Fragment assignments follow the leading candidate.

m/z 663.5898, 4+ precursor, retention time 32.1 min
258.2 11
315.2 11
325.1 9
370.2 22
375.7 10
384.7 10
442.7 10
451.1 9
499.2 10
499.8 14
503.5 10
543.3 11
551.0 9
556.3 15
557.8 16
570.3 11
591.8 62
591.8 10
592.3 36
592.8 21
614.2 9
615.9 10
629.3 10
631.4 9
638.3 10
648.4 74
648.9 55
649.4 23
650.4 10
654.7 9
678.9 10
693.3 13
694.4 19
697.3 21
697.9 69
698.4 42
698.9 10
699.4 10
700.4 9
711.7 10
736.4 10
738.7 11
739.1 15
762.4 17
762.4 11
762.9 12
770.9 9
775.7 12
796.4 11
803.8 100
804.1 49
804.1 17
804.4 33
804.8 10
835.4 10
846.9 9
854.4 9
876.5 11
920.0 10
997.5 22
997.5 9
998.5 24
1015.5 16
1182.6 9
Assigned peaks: [(370.2, "y3 +THL"), (694.4, "y6 +PNL"), (854.4, "y7 +C(cam)"), (1182.6, "y10 +AEK"), (591.8, "y10(2+)"), (648.4, "y11(2+) +L"), (697.9, "y12(2+) +V"), (803.8, "y22(3+)"), (1015.5, "b10"), (629.3, "b12(2+) +LE"), (678.9, "b13(2+) +V"), (770.9, "b15(2+) +LA"), (835.4, "b16(2+) +E"), (697.3, "b6-H2O"), (796.4, "b7-H2O"), (997.5, "b10-H2O"), (998.5, "b10-NH3")]
Interpretation: ELSDNRVSGGLEVLAEKC(cam)PNLTHL
Assignment confidence: confident, 99%
Modifications: carbamidomethylation on C18; Elemental formula: C112H187N33O39S; Calculated mass: 2650.3385 Da; Mass error: -3.2 ppm; Matched intensity: 42%; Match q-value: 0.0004; Source protein: Acidic leucine-rich nuclear phosphoprotein 32 family member A (ANP32A, P39687); Residues: 70-93; Taxon: Homo sapiens

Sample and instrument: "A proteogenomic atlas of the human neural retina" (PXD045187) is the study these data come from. Organism: Homo sapiens. Experimental condition: material: neural retina; clinical group: healthy (no visual impairment). The protease used was chymotrypsin. For these measurements the instrument was timsTOF Pro 2. Fragment tolerance: 0.5 m/z.